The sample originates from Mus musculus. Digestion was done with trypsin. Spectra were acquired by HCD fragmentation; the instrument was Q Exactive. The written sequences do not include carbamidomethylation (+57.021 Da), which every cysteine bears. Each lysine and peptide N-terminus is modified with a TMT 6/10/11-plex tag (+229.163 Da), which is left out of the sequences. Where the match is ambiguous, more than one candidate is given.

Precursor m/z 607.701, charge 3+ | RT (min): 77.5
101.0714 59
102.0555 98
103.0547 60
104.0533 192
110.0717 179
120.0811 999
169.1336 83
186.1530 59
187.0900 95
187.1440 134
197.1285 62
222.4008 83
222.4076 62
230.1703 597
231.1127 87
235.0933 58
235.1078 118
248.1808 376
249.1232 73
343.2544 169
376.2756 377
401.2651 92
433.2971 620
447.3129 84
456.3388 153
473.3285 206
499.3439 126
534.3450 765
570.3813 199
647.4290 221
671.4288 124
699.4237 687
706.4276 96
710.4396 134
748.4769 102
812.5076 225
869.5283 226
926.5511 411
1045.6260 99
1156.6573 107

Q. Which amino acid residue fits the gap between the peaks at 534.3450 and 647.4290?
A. Peak-to-peak difference 113.0840; matches leucine or isoleucine (L/I), residue mass 113.0841.

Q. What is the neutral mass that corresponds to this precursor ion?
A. 1820.081 Da; that is (m/z − 1.00728) times 3.

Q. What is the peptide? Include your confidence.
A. LLNELGGFTLTGK
Probability: 0.99
Runners-up: none found

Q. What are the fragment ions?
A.
120.08,imm F
534.35,y3
699.42,b4
433.30,y2
230.17,tag ion
926.55,b7
376.28,y1
869.53,b6
812.51,b5
647.43,y4
570.38,b3
343.25,b1
456.34,b2
671.43,a4
1156.66,b9-H2O
748.48,y5
102.06,imm E
231.11,internal FT-H2O
249.12,internal FT

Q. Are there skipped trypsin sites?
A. There are none.